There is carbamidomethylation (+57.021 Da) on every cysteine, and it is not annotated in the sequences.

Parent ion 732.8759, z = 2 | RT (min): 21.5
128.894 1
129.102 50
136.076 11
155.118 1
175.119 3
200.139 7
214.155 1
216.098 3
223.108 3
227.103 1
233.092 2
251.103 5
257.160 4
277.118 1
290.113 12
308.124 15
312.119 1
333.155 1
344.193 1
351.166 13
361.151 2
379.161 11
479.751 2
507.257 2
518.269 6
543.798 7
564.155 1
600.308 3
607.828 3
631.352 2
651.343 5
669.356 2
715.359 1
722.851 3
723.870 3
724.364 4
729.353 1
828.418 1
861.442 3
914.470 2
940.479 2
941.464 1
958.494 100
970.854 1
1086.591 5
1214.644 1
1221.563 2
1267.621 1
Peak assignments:
y(1) +R 175.119
y(5) 518.269
y(6) +L 631.352
y(8) +ET 861.442
y(9) +P 958.494
y(9)++ 479.751
y(10) +K 1086.591
y(10)++ 543.798
y(12) +GA 1214.644
y(12)++ 607.828
y(13)++ +S 651.343
b(2) +YS 251.103
b(3) +G 308.124
b(4) +A 379.161
b(5) +K 507.257
y(9)-H2O 940.479
y(9)-NH3 941.464
b(2)-H2O 233.092
b(3)-H2O 290.113
b(4)-H2O 361.151
a(2) 223.108
a(4) 351.166
precursor-H2O++ 723.870
precursor-NH3++ 724.364
int. AK 200.139
int. NT 216.098
int. PE 227.103
int. GAK 257.160
int. SGAK 344.193
Y immonium 136.076
Putative peptide: YSGAKPETLGANTR
Assignment confidence: 99%
Other candidates: nothing close
Formula: C62H101N19O22
Calculated monoisotopic mass: 1463.7369 Da
Precursor mass error: +0.3 ppm
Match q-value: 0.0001
From protein: UDP-glucuronosyltransferase (LOC115582280, A0A671U3P6)
Protein positions: 340-353
Residues whose order the peaks leave open: E7-T8, G10-T13

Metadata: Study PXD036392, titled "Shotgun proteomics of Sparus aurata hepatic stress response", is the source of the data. Taxonomy: Sparus aurata. Sample details: material: liver; trial: overcrowding; time: 54 days. Cleavage enzyme: trypsin. The mass spectrometer used for acquisition was Q Exactive.